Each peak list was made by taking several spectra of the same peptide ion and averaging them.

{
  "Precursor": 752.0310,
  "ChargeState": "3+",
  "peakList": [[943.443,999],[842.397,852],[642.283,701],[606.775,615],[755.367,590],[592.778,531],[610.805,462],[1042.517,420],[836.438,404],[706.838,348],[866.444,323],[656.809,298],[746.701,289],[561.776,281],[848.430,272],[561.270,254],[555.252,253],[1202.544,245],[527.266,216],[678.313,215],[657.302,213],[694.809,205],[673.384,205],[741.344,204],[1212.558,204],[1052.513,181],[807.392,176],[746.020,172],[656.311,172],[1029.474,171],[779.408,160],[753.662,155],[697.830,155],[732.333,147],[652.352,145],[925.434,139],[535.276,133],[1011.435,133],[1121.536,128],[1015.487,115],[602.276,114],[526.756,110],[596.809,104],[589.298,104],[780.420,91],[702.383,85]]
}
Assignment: PVVAHFGASWC[Carbamidomethyl]VTSLSMNYK - secure, 99%
Modifications: carbamidomethylation on C11 | Molecular formula: C102H152N26O28S2 | Explained intensity: 65% | Bond coverage: 10 of 19 | Order not shown by the fragments: P1-V2, V3-A8, M17-K20
Peaks accounted for: b10 2+ = 526.756, y4 = 555.252, y10-H2O 2+ = 592.778, b11 2+ = 606.775, y5 = 642.283, b12 2+ = 656.311, y11 2+ = 694.809, b13-H2O 2+ = 697.830, b13 2+ = 706.838, b14-H2O 2+ = 741.344, prec-H2O 3+ = 746.020, y6 = 755.367, b8 = 779.408, b8 isotope = 780.420, y7 = 842.397, b9-H2O = 848.430, b9 = 866.444, y8-H2O = 925.434, y8 = 943.443, y18 2+ = 1029.474, y9 = 1042.517, b10 = 1052.513, y10 = 1202.544, b11 = 1212.558

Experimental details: The sample under study is from Zea mays. For these spectra the fragmentation method was CID.